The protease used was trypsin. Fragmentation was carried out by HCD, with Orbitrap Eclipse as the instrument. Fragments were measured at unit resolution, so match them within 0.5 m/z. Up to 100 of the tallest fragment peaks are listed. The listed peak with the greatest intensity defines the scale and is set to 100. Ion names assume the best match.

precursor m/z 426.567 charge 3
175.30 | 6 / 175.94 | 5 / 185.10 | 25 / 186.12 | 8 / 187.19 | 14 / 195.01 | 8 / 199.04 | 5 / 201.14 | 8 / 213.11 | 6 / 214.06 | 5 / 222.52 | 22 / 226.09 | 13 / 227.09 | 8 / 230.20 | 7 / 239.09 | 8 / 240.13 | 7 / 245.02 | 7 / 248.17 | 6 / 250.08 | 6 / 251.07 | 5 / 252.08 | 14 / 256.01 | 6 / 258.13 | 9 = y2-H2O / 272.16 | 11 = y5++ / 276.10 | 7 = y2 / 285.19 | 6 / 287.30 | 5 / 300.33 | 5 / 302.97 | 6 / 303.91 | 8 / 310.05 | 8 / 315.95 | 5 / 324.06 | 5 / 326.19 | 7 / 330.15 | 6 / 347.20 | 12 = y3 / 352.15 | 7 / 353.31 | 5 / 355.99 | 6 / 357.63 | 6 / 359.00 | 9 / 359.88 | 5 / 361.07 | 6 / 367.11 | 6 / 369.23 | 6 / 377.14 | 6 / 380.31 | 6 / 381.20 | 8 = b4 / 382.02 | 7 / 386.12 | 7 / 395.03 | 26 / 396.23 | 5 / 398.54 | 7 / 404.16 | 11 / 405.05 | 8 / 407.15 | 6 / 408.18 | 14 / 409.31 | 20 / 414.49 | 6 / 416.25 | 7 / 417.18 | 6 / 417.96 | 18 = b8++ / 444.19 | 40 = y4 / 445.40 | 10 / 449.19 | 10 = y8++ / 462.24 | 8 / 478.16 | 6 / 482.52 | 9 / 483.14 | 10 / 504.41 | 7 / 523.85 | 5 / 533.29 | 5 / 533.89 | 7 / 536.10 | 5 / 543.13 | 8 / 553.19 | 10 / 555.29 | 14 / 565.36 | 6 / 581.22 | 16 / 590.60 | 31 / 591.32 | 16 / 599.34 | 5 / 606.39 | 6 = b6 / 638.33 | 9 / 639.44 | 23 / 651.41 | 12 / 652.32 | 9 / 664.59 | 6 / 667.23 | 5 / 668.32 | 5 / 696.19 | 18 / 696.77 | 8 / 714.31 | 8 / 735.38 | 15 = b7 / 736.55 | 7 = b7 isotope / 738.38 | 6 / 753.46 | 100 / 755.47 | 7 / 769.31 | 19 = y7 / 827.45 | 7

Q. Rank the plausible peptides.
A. GPEPKPEVPATR 0.99